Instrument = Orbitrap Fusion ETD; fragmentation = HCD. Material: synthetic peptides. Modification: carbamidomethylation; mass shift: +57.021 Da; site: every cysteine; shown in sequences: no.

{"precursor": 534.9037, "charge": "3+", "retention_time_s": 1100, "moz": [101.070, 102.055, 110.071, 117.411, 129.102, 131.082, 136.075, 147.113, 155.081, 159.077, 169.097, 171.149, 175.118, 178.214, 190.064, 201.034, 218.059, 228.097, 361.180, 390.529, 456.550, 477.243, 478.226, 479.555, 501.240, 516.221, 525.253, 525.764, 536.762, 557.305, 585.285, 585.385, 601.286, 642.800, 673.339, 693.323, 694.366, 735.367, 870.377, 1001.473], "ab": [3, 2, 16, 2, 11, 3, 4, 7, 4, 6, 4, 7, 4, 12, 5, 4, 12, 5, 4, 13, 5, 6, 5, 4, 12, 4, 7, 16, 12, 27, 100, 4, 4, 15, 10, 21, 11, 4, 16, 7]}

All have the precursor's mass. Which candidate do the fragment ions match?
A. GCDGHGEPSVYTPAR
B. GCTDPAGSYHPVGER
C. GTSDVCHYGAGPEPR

Choose B, GCTDPAGSYHPVGER. Matched b and y ions: 3 for A, 11 for B and 2 for C.

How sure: near certain, 99%
Interpreted peaks: 585.285 [y11²⁺], 557.305 [y5], 693.323 [y13²⁺], 110.071 [imm H], 642.800 [y12²⁺], 536.762 [y10²⁺], 501.240 [y9²⁺], 218.059 [b2], 694.366 [y6], 1001.473 [y9], 190.064 [a2], 361.180 [y3], 169.097 [PA internal], 175.118 [y1], 136.075 [imm Y], 102.055 [imm E]